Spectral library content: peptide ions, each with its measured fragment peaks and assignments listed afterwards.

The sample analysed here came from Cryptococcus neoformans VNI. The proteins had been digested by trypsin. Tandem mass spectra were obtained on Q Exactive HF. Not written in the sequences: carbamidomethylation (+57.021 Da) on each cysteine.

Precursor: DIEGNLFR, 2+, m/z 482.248
'70.0657': 55
'72.0813': 60
'84.0448': 13 "Imm-E-18"
'84.0813': 14
'86.0969': 206 "Imm-L/I"
'88.0397': 35 "a1"
'102.0553': 35 "Imm-E"
'120.0809': 19 "Imm-F"
'129.1022': 22
'136.0756': 117
'141.1020': 13
'147.1125': 18
'156.1017': 17
'169.1336': 16
'175.1188': 69 "y1"
'183.1125': 29
'185.1646': 15
'195.0874': 11
'197.1282': 18
'201.1232': 999 "a2"
'223.0820': 12
'229.1180': 203 "b2"
'243.1334': 11 "internal IE"
'249.1594': 150
'277.1542': 36
'283.1031': 21
'310.2114': 15
'322.1869': 60 "y2"
'342.7176': 26
'343.2189': 66
'358.1603': 13 "b3"
'368.1917': 13 "y6^2"
'435.2699': 22 "y3"
'488.3080': 14
'549.3136': 19 "y4"
'606.3349': 186 "y5"
'684.4286': 36
'685.4306': 82
'717.3664': 23 "y6-18"
'718.3569': 11 "y6-17"
'735.3770': 265 "y6"
Certainty: near certain